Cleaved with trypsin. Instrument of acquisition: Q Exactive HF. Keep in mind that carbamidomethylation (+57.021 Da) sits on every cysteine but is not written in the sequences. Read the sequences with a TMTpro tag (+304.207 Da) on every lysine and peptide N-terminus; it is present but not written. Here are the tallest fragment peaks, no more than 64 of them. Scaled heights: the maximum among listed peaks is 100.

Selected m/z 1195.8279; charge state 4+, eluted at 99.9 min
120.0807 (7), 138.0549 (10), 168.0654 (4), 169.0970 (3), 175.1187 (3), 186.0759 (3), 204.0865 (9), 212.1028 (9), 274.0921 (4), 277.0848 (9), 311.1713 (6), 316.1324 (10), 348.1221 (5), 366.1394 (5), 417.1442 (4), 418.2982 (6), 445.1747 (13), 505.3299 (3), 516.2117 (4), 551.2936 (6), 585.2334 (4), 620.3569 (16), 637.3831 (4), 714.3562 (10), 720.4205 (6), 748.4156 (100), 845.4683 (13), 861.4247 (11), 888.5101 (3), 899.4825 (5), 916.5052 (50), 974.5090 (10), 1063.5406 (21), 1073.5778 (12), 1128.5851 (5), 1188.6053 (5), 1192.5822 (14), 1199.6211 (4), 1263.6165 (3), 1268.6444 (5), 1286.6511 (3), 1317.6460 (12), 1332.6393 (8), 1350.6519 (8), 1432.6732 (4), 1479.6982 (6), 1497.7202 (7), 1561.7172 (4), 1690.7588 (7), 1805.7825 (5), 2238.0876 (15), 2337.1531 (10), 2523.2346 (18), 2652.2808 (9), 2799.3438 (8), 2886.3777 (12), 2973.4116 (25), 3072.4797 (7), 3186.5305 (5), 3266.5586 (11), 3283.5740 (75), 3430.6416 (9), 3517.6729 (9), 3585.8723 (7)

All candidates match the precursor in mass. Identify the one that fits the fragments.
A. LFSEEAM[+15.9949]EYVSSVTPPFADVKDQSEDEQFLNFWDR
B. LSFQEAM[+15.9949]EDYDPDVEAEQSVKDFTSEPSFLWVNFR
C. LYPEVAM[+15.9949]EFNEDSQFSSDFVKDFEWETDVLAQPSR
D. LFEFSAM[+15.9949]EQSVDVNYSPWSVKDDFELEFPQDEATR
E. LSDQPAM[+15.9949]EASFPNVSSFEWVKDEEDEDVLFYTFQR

E, that is, LSDQPAM[+15.9949]EASFPNVSSFEWVKDEEDEDVLFYTFQR. How many b and y ions does each candidate match? 2 for A, 3 for B, 3 for C, 3 for D and 35 for E.

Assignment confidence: 99%
Annotation: 748.4156 b4+ | 3283.5740 y24+ | 916.5052 b6+ | 2973.4116 y21+ | 1063.5406 b7+ | 2523.2346 y17+ | 620.3569 b3+ | 2238.0876 y15+ | 1192.5822 b8+ | 845.4683 b5+ | 445.1747 PAM[+15.9949]E internal | 2886.3777 y20+ | 1073.5778 y8+ | 1317.6460 y10+ | 861.4247 y6+ | 3266.5586 y24-NH3+ | 316.1324 PAM[+15.9949] internal | 714.3562 y5+ | 974.5090 y7+ | 2337.1531 y16+ | 3517.6729 y26+ | 2652.2808 y18+ | 277.0848 M[+15.9949]E internal | 212.1028 PN internal | 3430.6416 y25+ | 1332.6393 b10-H2O+ | 2799.3438 y19+ | 1350.6519 b10+ | 3072.4797 y22+ | 1690.7588 y13+ | 120.0807 immonium F | 1497.7202 b11+ | 720.4205 a4+ | 311.1713 PNV internal | 1479.6982 b11-H2O+ | 418.2982 b1+ | 551.2936 y4+ | 3186.5305 y23+ | 1805.7825 y14+ | 1188.6053 y9+ | 899.4825 b6-NH3+ | 1128.5851 b8-CH4SO+ | 348.1221 AM[+15.9949]E internal | 1561.7172 y12+ | 516.2117 PAM[+15.9949]EA internal | 1199.6211 b9-CH4SO+ | 1432.6732 y11+ | 1263.6165 b9+ | 175.1187 y1+ | 505.3299 b2+ | 1286.6511 b10-CH4SO+ | 169.0970 PA internal | 888.5101 a6+